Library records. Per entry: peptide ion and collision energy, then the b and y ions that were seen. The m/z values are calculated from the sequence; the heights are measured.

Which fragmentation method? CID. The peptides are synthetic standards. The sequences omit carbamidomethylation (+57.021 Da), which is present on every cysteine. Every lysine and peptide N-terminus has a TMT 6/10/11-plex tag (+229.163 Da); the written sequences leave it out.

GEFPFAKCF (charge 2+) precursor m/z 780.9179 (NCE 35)
[
> 287.192|7 [b1]
> 326.117|1 [y2]
> 377.710|12 [y4^2]
> 416.234|48 [b2]
> 451.244|3 [y5^2]
> 499.770|3 [y6^2]
> 563.303|61 [b3]
> 573.304|4 [y7^2]
> 618.363|35 [b7^2]
> 637.826|3 [y8^2]
> 660.355|7 [b4]
> 683.375|34 [y3]
> 698.378|100 [b8^2]
> 754.412|24 [y4]
> 807.424|13 [b5]
> 878.461|9 [b6]
> 901.480|7 [y5]
> 998.533|91 [y6]
> 1145.602|35 [y7]
> 1235.719|2 [b7]
> 1274.644|5 [y8]
]

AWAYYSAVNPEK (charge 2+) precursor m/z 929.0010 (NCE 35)
[
> 301.207|15 [b1]
> 376.276|38 [y1]
> 443.763|2 [y6^2]
> 487.287|38 [b2]
> 505.318|5 [y2]
> 558.324|46 [b3]
> 602.371|100 [y3]
> 716.414|75 [y4]
> 721.387|56 [b4]
> 778.901|1 [y11^2]
> 815.482|34 [y5]
> 884.450|53 [b5]
> 886.520|27 [y6]
> 971.482|28 [b6]
> 973.552|62 [y7]
> 1042.520|37 [b7]
> 1136.615|51 [y8]
> 1141.588|65 [b8]
> 1255.631|70 [b9]
> 1299.678|38 [y9]
> 1352.684|2 [b10]
> 1370.715|30 [y10]
> 1481.726|20 [b11]
> 1556.795|21 [y11]
]

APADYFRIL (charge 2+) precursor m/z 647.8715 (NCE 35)
[
> 301.207|26 [b1]
> 401.287|2 [y3]
> 469.297|3 [b3]
> 497.771|1 [y8^2]
> 525.782|64 [b7^2]
> 548.355|2 [y4]
> 582.324|13 [b8^2]
> 584.324|98 [b4]
> 711.419|100 [y5]
> 747.387|15 [b5]
> 826.446|3 [y6]
> 894.456|6 [b6]
> 897.483|2 [y7]
> 994.536|57 [y8]
]

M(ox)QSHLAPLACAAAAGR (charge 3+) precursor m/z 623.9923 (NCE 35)
[
> 303.178|2 [y3]
> 365.181|62 [b4^2]
> 374.215|6 [y4]
> 421.723|70 [b5^2]
> 445.252|8 [y5]
> 457.242|76 [b6^2]
> 479.250|71 [y10^2]
> 505.264|7 [b2]
> 514.769|13 [y11^2]
> 516.289|11 [y6]
> 562.310|17 [b8^2]
> 571.311|1 [y12^2]
> 592.296|10 [b3]
> 597.829|18 [b9^2]
> 676.320|23 [y7]
> 677.844|12 [b10^2]
> 713.363|7 [b11^2]
> 729.355|17 [b4]
> 747.357|29 [y8]
> 748.881|14 [b12^2]
> 784.400|5 [b13^2]
> 819.918|3 [b14^2]
> 842.439|10 [b5]
> 848.429|1 [b15^2]
> 860.441|7 [y9]
> 913.476|35 [b6]
> 957.493|100 [y10]
> 1028.531|19 [y11]
> 1141.615|3 [y12]
]

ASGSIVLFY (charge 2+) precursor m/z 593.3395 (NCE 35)
[
> 329.150|43 [y2]
> 442.234|14 [y3]
> 445.261|14 [b3]
> 541.302|5 [y4]
> 645.377|10 [b5]
> 741.418|10 [y6]
> 744.445|33 [b6]
> 857.529|100 [b7]
> 1004.598|5 [b8]
]

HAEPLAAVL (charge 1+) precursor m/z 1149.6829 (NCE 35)
[
> 367.229|7 [b1]
> 438.266|11 [b2]
> 567.309|58 [b3]
> 583.381|3 [y6]
> 664.362|3 [b4]
> 777.446|23 [b5]
> 848.483|46 [b6]
> 919.520|69 [b7]
> 1018.588|100 [b8]
]

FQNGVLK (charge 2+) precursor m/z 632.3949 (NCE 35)
[
> 376.276|86 [y1]
> 377.239|70 [b1]
> 489.360|100 [y2]
> 505.297|56 [b2]
> 588.428|20 [y3]
> 619.340|44 [b3]
> 645.450|62 [y4]
> 676.362|36 [b4]
> 759.493|85 [y5]
> 775.430|94 [b5]
> 887.551|76 [y6]
> 888.514|77 [b6]
]

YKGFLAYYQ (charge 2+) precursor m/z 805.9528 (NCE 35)
[
> 310.140|4 [y2]
> 393.234|2 [b1]
> 477.794|10 [b4^2]
> 534.336|24 [b5^2]
> 569.855|65 [b6^2]
> 651.387|100 [b7^2]
> 657.324|1 [y5]
> 732.918|85 [b8^2]
> 750.491|4 [b2]
> 954.581|6 [b4]
> 1067.665|8 [b5]
> 1138.703|11 [b6]
> 1218.672|2 [y8]
> 1301.766|11 [b7]
> 1464.829|5 [b8]
]